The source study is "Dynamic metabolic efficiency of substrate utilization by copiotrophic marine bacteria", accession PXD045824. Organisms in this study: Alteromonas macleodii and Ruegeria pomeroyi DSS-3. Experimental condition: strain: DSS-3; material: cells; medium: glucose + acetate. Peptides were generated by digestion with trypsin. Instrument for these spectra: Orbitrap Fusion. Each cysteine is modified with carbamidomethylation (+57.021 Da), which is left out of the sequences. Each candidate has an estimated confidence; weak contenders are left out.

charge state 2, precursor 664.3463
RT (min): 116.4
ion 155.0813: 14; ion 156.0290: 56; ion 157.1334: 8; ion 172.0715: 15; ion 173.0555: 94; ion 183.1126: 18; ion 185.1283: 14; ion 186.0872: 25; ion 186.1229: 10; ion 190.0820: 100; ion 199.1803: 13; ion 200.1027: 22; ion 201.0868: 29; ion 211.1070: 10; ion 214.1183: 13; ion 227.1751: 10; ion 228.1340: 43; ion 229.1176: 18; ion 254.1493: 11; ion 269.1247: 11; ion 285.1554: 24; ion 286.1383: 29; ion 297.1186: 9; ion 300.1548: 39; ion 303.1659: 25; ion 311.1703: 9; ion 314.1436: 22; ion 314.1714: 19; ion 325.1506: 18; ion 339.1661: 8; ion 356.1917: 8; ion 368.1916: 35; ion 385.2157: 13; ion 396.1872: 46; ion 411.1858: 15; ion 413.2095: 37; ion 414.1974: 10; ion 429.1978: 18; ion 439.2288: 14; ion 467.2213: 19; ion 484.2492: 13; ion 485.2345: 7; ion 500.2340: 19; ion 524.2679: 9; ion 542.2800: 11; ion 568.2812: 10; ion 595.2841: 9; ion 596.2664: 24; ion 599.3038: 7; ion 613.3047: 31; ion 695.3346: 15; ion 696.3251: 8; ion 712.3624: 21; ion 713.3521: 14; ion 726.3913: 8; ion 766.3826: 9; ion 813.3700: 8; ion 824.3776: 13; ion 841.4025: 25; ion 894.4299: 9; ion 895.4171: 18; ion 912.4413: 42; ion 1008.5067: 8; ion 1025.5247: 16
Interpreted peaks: y2 = 190.0820, y3 = 303.1659, b3 = 200.1027, b4 = 314.1436, b5 = 413.2095, b6 = 484.2492, b8 = 712.3624, b9 = 841.4025, b10 = 912.4413, b11 = 1025.5247, y2-H2O = 172.0715, y2-NH3 = 173.0555, y3-H2O = 285.1554, y3-NH3 = 286.1383, y6-NH3 = 599.3038, b4-NH3 = 297.1186, b5-NH3 = 396.1872, b6-NH3 = 467.2213, b7-H2O = 595.2841, b7-NH3 = 596.2664, b8-NH3 = 695.3346, b9-NH3 = 824.3776, b10-H2O = 894.4299, b10-NH3 = 895.4171, b11-NH3 = 1008.5067, a5 = 385.2157, internal-AL-CO = 157.1334, internal-AL = 185.1283, internal-AN = 186.0872, internal-NV-CO = 186.1229, internal-LL-CO = 199.1803, internal-AE = 201.0868, internal-EV-H2O = 211.1070, internal-NV = 214.1183, internal-LL = 227.1751, internal-LN = 228.1340, internal-EV = 229.1176, internal-VAE = 300.1548, internal-EAL = 314.1714, internal-AANV = 356.1917, internal-NVAE = 414.1974, internal-AEVE = 429.1978
Sequence: GAANVAEVEALLNG, secure, 99%
Elemental formula: C56H94N16O21; Theoretical neutral mass: 1326.6779 Da; Matched intensity: 74%; Protein: Carboxyvinyl-carboxyphosphonate phosphorylmutase (SPO1085, Q5LUG9); Location: 255-268; Species: Ruegeria pomeroyi; Neutral mass: 1326.678 Da; Stretches of unproven order: G1-A3, E7-V8, N13-G14